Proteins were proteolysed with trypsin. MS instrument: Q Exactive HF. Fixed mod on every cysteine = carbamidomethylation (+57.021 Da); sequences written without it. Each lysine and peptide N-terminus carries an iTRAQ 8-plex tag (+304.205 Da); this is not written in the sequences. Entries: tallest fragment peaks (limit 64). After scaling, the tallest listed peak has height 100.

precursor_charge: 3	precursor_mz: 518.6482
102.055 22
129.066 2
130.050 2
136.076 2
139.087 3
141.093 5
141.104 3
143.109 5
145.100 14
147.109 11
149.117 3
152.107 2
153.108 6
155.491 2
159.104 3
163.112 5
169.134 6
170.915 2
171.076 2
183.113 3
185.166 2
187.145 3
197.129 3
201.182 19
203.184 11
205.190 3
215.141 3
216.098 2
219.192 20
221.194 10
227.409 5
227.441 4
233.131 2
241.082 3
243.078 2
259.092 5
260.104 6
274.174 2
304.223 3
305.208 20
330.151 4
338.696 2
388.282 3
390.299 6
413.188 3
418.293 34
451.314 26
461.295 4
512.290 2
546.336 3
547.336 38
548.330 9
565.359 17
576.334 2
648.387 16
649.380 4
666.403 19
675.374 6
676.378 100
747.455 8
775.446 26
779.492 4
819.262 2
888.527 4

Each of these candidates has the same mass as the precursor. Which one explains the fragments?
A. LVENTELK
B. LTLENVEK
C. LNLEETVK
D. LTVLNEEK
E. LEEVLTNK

LEEVLTNK, candidate E. Count the b and y ions that match: 2 for A, 2 for B, 2 for C, 2 for D and 9 for E.

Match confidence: very strong, 99%
Matched peaks: 451.314 = y1 +K | 565.359 = y2 +N | 666.403 = y3 +T | 779.492 = y4 +L | 418.293 = b1 +L | 547.336 = b2 +E | 676.378 = b3 +E | 775.446 = b4 +V | 888.527 = b5 +L | 548.330 = y2-NH3 | 649.380 = y3-NH3 | 390.299 = a1 | 648.387 = a3 | 747.455 = a4 | 216.098 = internal-TN | 241.082 = internal-EE-H2O | 259.092 = internal-EE | 102.055 = immonium E | 305.208 = intact tag